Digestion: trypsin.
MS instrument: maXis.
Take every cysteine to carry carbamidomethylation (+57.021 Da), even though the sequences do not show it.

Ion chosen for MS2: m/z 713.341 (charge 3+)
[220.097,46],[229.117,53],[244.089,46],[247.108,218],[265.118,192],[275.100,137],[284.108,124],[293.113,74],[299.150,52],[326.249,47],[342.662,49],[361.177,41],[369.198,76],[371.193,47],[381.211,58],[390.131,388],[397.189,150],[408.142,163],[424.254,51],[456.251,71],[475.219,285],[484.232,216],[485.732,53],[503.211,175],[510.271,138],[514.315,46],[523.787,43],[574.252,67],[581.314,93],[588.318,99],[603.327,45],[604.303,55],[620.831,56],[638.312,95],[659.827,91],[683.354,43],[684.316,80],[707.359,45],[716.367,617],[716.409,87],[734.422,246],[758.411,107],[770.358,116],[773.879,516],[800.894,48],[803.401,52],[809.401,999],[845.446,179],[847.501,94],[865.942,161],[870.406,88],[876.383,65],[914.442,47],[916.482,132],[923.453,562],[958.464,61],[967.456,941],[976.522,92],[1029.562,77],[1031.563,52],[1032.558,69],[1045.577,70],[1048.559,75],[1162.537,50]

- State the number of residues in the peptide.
  It contains 18 residues.

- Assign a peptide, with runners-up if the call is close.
  EYDIADLRPFFSSTDFSK (0.99)

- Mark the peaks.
  - 229.117: internal-DI
- 265.118: a_2
- 275.100: b_2-H2O
- 293.113: b_2
- 299.150: y_5 2+
- 342.662: y_6 2+
- 381.211: y_3
- 390.131: b_3-H2O
- 408.142: b_3
- 503.211: b_4-H2O
- 514.315: internal-LRPF
- 574.252: b_5-H2O
- 659.827: y_11 2+
- 684.316: y_6
- 707.359: y_12-H2O 2+
- 716.367: y_12 2+
- 773.879: y_13 2+
- 800.894: y_14-NH3 2+
- 809.401: y_14 2+
- 865.942: y_15 2+
- 870.406: b_15-H2O 2+
- 914.442: y_16-H2O 2+
- 923.453: y_16 2+
- 958.464: b_8-H2O
- 1162.537: y_10

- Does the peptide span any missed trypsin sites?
  None.

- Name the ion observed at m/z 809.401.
  The ion observed at m/z 809.401 is y_14 2+. It represents the last 14 residues (ADLRPFFSSTDFSK), charge 2+.

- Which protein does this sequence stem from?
  DNA replication licensing factor MCM2 (MCM2, Q9LPD9), residues 898 to 915 (shared; other genes: 3).

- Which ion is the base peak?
  The ion y_14 2+ gives the peak at m/z 809.401; it corresponds to the last 14 residues (ADLRPFFSSTDFSK), charge 2+.